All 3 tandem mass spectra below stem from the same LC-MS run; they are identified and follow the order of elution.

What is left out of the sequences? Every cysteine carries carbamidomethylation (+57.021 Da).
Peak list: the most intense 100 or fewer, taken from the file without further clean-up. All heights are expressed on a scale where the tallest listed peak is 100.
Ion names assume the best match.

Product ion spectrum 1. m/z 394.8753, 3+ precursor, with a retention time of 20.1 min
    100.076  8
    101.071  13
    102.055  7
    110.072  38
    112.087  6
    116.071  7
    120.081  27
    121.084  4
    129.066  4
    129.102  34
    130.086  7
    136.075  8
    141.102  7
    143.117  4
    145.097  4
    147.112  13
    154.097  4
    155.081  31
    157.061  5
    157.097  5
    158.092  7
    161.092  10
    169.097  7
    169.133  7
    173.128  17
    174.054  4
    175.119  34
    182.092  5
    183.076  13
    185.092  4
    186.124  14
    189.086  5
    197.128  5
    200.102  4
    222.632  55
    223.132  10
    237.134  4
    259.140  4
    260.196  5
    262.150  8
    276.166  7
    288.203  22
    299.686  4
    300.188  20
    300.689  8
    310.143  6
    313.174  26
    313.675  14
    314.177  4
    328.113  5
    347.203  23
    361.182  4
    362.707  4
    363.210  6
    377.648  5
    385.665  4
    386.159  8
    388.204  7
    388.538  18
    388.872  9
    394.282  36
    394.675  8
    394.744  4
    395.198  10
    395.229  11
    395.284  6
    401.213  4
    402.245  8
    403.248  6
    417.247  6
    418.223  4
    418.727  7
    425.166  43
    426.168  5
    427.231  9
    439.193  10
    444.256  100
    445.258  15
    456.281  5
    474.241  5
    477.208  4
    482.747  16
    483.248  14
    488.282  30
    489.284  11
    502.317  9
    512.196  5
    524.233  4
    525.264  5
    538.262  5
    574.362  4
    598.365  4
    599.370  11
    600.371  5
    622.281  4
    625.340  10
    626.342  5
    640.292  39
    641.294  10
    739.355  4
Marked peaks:
mz,ion
112.087,immonium R-NH3
157.097,b3^2+
158.092,y1-NH3
175.119,y1
222.632,y4^2+
223.132,y4^2+ M+1
259.140,y2-NH3
276.166,y2
328.113,int(PDD)
347.203,y3
361.182,b7-H2O^2+
425.166,int(PPDD)
426.168,int(PPDD) M+1
427.231,y4-NH3
444.256,y4
445.258,y4 M+1
524.233,int(PPDDV)
525.264,b5
622.281,b6-H2O
640.292,b6
641.294,b6 M+1
739.355,b7
Suggested sequence: KSPPDDVPATR
Confidence: 99%
PTMs: none | Monoisotopic mass: 1181.6041 Da | Error: +0.0 ppm | Matched intensity: 34% | Backbone bonds with an ion: 7 of 10 | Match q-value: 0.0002 | Protein match: NAD(P)-binding domain-containing protein (AXG93_960s1210, A0A176VIE5) | Position in protein: 91-101

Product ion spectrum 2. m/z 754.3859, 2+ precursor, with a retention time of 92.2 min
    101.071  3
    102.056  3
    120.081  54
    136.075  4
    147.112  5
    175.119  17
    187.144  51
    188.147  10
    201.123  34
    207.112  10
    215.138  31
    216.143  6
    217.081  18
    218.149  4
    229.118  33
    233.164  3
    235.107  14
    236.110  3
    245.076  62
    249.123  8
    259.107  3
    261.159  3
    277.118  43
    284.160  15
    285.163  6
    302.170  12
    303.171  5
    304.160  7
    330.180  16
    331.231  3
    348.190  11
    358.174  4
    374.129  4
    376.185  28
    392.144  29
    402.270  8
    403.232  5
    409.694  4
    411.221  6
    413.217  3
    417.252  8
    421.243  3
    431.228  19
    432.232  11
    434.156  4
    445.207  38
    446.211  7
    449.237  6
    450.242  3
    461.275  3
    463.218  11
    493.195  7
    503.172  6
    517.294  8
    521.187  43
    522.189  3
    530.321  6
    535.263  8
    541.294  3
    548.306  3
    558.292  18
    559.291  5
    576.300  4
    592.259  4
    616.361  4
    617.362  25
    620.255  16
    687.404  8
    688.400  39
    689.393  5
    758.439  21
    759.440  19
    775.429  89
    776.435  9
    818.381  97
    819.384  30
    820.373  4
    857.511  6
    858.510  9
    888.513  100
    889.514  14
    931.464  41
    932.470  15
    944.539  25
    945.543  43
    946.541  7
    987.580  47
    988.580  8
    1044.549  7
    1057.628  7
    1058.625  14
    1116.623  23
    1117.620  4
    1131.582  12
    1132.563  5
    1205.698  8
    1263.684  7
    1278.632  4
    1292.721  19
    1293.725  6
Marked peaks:
mz,ion
102.056,immonium E
120.081,immonium F
175.119,y1
201.123,int(LS)
217.081,a2
229.118,int(EV)
245.076,b2
249.123,int(EF-CO)
259.107,int(EF-H2O)
277.118,int(EF)
304.160,y2
358.174,int(FEV-H2O)
374.129,b3-H2O
376.185,int(FEV)
392.144,b3
493.195,a4
503.172,b4-H2O
521.187,b4
522.189,b4 M+1
592.259,a5
617.362,y5
620.255,b5
688.400,y6
775.429,y7
776.435,y7 M+1
820.373,b7
888.513,y8
889.514,y8 M+1
987.580,y9
988.580,y9 M+1
1116.623,y10
1117.620,y10 M+1
1263.684,y11
Suggested sequence: DEFEVLSASILER
Confidence: 99%
PTMs: none | Monoisotopic mass: 1506.7566 Da | Error: +0.4 ppm | Matched intensity: 49% | Backbone bonds with an ion: 9 of 12 | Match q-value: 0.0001 | Protein match: Uncharacterized protein (AXG93_209s1180, A0A176VHK3) | Position in protein: 301-313
Probable co-eluting peptide: TLSFISVAAVDALAK/2 at m/z 753.43, with y1 147.112, b2 215.138, y2 218.149, b3 302.170, y3 331.231, y4 402.270, b4 449.237, y5 517.294, y6 616.361, y7 687.404, y8 758.439, y9 857.511, y10 944.539, y11 1057.628

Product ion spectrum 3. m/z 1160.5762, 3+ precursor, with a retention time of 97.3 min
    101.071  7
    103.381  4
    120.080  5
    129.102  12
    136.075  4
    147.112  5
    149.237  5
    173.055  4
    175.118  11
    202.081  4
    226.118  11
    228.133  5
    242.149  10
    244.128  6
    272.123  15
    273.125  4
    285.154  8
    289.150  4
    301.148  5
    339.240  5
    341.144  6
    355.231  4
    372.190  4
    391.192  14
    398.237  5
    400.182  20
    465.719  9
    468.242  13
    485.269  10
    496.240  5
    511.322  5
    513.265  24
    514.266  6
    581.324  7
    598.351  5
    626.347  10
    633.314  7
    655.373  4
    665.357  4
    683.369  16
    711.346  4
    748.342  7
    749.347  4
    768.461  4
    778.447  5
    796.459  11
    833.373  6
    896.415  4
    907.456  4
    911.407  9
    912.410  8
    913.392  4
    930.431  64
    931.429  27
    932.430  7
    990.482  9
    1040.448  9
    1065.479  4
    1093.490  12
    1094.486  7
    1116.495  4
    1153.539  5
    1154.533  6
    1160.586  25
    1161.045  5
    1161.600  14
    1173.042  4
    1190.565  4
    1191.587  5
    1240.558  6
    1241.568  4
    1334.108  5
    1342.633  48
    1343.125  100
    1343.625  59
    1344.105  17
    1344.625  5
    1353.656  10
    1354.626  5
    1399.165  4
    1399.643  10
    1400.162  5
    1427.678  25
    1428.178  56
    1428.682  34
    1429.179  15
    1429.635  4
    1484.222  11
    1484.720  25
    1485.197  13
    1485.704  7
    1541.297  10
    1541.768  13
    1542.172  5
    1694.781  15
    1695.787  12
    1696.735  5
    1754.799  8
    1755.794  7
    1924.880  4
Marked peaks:
mz,ion
101.071,immonium Q
120.080,immonium F
136.075,immonium Y
173.055,b2
175.118,y1
226.118,int(PQ)
228.133,int(VQ)
242.149,int(QL)
244.128,a3
272.123,b3
273.125,b3 M+1
285.154,int(GVQ)
341.144,int(PQD)
355.231,int(QLL)
391.192,y3
398.237,int(GVQL)
400.182,b4
465.719,y8^2+
485.269,a5
496.240,b5-NH3
513.265,b5
514.266,b5 M+1
598.351,a6
626.347,b6
655.373,a7
665.357,b7-H2O
683.369,b7
768.461,a8
778.447,b8-H2O
796.459,b8
833.373,y7
913.392,y8-NH3
930.431,y8
931.429,y8 M+1
932.430,y8 M+2
1065.479,y18^2+
1093.490,y9
1094.486,y9 M+1
1240.558,y10
1241.568,y10 M+1
1334.108,y23-NH3^2+
1342.633,y23^2+
1343.125,y23^2+ M+1
1343.625,y23^2+ M+2
1353.656,y11
1399.165,y24^2+
1427.678,y25^2+
1428.178,y25^2+ M+1
1428.682,y25^2+ M+2
1429.179,y25^2+ M+3
1484.222,y26^2+
1484.720,y26^2+ M+1
1694.781,y14
1695.787,y14 M+1
Suggested sequence: DGVQLLGLPQDLTGYSKPEDLFYPPMVDSER
Confidence: 99%
PTMs: none | Monoisotopic mass: 3478.6966 Da | Error: +2.9 ppm | Matched intensity: 71% | Backbone bonds with an ion: 16 of 30 | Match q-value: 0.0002 | Protein match: Glycosyltransferase (AXG93_2712s1000, A0A176VLZ7) | Position in protein: 62-92

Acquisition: The sample was obtained from Marchantia polymorpha. Sample conditions: run type: fraction series; material: thallus with rhizoids; pooled conditions: Tak-1, Tak-2, Mpfer-1, Mpmri-1; extract: strong cation exchange fractionation; fraction: SCX fraction 7. The protease here was trypsin. Mass spectrometer: Q Exactive Plus. Fragmentation method: HCD.